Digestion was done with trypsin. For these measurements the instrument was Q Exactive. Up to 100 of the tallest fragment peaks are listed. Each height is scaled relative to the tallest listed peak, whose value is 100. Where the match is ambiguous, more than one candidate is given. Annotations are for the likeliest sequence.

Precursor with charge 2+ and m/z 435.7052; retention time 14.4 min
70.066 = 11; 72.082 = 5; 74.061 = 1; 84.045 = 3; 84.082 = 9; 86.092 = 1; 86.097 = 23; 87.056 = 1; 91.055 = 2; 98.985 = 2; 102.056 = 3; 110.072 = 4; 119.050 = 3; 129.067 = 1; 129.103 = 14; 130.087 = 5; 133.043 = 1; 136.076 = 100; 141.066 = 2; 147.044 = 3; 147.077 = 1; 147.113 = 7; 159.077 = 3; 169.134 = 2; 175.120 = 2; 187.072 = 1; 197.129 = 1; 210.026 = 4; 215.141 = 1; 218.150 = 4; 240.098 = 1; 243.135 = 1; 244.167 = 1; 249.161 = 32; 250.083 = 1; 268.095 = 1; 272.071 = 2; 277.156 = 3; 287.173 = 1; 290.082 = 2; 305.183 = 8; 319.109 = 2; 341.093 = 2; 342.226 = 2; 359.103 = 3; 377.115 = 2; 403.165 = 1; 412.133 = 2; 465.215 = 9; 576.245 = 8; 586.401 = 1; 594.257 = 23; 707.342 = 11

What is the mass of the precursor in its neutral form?
869.396 Da [(m/z − 1.00728) × 2].

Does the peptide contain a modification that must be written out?
Affirmative: carbamidomethylation on C4.

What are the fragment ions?
  84.045 imm. E-H2O
  84.082 imm. K-NH3
  86.097 imm. L/I
  102.056 imm. E
  129.103 y1-H2O
  130.087 y1-NH3
  133.043 imm. C(cam)
  136.076 imm. Y
  141.066 internal SA-H2O
  147.113 y1
  159.077 internal SA
  215.141 internal LE-CO
  218.150 y2
  243.135 internal LE
  249.161 a2
  272.071 internal EC(cam)-H2O
  277.156 b2
  287.173 y3-H2O
  290.082 internal EC(cam)
  305.183 y3
  319.109 internal C(cam)SA
  359.103 internal EC(cam)S-H2O
  377.115 internal EC(cam)S
  403.165 internal LEC(cam)
  465.215 y4
  576.245 y5-H2O
  594.257 y5
  707.342 y6

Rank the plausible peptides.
{"YLEC(cam)SAK": 0.99}

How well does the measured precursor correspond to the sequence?
Against the calculated m/z of 435.7049, the error is +0.6 ppm.

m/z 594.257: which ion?
What appears at m/z 594.257 is y5, namely the last 5 residues (ECSAK), charge 1+.

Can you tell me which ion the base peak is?
Assignment for m/z 136.076: imm. Y, i.e. the immonium ion of tyrosine.

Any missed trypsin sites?
Missed cleavages: none.